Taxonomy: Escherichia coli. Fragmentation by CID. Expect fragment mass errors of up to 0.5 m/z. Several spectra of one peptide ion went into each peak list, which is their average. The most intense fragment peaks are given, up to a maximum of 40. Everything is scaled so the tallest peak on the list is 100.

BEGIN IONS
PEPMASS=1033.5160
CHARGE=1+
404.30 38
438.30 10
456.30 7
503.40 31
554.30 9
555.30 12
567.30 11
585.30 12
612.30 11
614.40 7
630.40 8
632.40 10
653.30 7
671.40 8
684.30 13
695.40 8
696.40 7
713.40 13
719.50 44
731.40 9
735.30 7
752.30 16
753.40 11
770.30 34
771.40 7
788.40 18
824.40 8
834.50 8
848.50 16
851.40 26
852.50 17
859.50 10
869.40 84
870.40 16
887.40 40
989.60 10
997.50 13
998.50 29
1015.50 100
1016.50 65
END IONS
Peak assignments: y4+ 404.30 | y5+ +V 503.40 | y6+ +E 632.40 | y7+ +S 719.50 | y8+ +E 848.50 | b6+ 630.40 | b7+ +T 731.40 | b8+ +G 788.40 | b9+ +V 887.40 | b6-H2O+ 612.30 | b7-H2O+ 713.40 | b8-H2O+ 770.30 | b9-H2O+ 869.40 | a9+ 859.50 | precursor-H2O+ 1015.50 | b8-H2O+ iso1 771.40 | b9-H2O+ iso1 870.40
Match: GQESEVTGVK
Chance of being right: 99%
Also possible: nothing close
Mods: none
Molecular formula: C42H72N12O18
Monoisotopic mass: 1032.5088 Da
Intensity explained: 60%
Bond coverage: 8 of 9
From protein: Elongation factor G (fusA, P0A6M8)
Taxon: Escherichia coli
Stretches of unproven order: G1-Q2